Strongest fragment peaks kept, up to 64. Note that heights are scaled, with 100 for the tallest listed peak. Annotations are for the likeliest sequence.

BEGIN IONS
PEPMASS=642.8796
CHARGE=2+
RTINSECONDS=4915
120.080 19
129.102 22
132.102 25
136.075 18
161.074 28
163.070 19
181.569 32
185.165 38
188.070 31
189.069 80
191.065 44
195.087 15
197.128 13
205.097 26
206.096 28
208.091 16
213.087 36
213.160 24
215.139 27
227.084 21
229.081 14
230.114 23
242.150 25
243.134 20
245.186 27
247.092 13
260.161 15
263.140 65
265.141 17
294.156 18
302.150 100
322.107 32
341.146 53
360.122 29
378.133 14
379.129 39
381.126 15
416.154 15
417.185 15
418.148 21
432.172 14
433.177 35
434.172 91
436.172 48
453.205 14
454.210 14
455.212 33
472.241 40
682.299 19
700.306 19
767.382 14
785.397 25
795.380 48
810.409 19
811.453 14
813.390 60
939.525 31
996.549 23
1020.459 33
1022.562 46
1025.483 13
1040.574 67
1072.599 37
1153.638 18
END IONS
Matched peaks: 132.10 is y(1); 245.19 is y(2); 1072.60 is y(10); 213.16 is b(2); 939.53 is b(9); 1040.57 is b(10); 1022.56 is b(10)-H2O; 185.17 is a(2)
Assignment: LVEERLAGATLL, probable
Mods: none
Precursor mass error: -0.2 ppm
Explained intensity: 15%
Bonds covered: 4 of 11
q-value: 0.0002
From protein: ADP-ribosylation factor-like protein 2 (ARL2, P36404)
Measured neutral mass: 1283.745 Da
Order taken from the database: L1-V2, E3-A9

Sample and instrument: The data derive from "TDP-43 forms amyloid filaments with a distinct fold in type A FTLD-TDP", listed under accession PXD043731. The sample originates from Homo sapiens. Cleaved with chymotrypsin. The measurements used Orbitrap Eclipse as the mass spectrometer and HCD for fragmentation.